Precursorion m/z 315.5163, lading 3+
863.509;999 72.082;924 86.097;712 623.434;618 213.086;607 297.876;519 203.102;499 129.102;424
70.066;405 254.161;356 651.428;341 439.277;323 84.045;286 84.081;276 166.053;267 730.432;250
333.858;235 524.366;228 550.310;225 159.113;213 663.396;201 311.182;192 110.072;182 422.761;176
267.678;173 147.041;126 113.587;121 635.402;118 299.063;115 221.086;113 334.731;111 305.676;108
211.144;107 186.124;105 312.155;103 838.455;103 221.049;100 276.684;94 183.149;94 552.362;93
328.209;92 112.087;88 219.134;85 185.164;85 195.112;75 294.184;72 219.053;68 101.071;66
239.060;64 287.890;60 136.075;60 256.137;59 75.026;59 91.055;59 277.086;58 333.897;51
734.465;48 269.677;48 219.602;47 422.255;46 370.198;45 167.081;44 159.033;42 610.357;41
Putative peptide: RPGKIVQM[+15.9949]
Conf.: very high, 99%
Chemical formula: C40H73N13O11S; Calculated mass: 943.5273 Da; Share of listed intensity explained: 44%; Precursor neutral mass: 943.527 Da
What each peak is: 70.07 immonium P; 72.08 immonium V; 84.05 immonium Q-NH3; 84.08 immonium K-NH3; 86.10 immonium L/I; 101.07 immonium Q; 112.09 immonium R-NH3; 166.05 y1; 254.16 b2; 267.68 b5-H2O(2+); 276.68 b5(2+); 277.09 y2-NH3; 294.18 precursor-CH4SO(3+); 311.18 b3; 422.26 b4-NH3; 439.28 b4; 524.37 a5; 552.36 b5; 623.43 a6; 651.43 b6

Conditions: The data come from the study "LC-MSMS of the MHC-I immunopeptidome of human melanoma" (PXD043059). Derived from Homo sapiens. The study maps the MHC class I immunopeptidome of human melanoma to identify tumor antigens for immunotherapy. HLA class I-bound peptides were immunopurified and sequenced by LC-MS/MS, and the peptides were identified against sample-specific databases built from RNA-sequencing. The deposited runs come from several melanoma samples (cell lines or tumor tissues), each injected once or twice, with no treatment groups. Conditions of this sample: extract: MHC class I immunoprecipitated peptides. No digest: the peptides were measured without adding a protease. Data were collected on orbitrap.